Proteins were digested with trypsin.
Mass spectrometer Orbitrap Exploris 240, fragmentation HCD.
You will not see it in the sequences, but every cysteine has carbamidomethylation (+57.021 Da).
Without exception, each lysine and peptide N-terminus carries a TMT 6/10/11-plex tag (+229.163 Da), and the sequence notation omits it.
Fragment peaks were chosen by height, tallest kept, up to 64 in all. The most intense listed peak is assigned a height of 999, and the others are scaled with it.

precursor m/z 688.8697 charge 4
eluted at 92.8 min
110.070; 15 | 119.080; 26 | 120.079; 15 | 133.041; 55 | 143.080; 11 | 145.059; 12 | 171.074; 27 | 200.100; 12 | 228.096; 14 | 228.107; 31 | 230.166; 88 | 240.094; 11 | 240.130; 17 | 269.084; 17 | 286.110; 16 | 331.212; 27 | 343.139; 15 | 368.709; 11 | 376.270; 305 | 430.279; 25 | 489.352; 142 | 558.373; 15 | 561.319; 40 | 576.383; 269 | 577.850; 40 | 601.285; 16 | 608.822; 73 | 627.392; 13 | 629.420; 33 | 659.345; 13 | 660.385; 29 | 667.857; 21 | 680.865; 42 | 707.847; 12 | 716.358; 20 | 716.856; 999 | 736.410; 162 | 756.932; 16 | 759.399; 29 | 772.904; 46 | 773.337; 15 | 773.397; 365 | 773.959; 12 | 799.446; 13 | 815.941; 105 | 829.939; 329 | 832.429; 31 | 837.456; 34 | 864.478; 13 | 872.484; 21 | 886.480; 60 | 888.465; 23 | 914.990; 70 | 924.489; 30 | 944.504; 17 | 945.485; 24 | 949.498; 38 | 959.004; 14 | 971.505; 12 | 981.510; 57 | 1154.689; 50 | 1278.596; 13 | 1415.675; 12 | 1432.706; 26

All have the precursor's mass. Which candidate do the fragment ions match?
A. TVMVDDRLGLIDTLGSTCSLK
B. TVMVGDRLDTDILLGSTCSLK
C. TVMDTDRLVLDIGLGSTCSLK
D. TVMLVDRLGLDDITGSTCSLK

B, TVMVGDRLDTDILLGSTCSLK. b and y ions matched: 16 for A, 21 for B, 14 for C and 13 for D.

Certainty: confident
Peak assignments: imm(C(cam)) = 133.04, int GS = 145.06, tag ion = 230.17, b1 = 331.21, y4 2+ = 368.71, y1 = 376.27, b2 = 430.28, y2 = 489.35, y3-H2O = 558.37, b3 = 561.32, y3 = 576.38, b9 2+ = 608.82, b10 2+ = 659.35, b4 = 660.39, b11-H2O 2+ = 707.85, b11 2+ = 716.86, y4 = 736.41, b12 2+ = 773.40, b13 2+ = 829.94, b6 = 832.43, y5 = 837.46, b14 2+ = 886.48, b15 2+ = 914.99, y6 = 924.49, b16-H2O 2+ = 949.50, b7-NH3 = 971.51, y7 = 981.51, b11-NH3 = 1415.68, b11 = 1432.71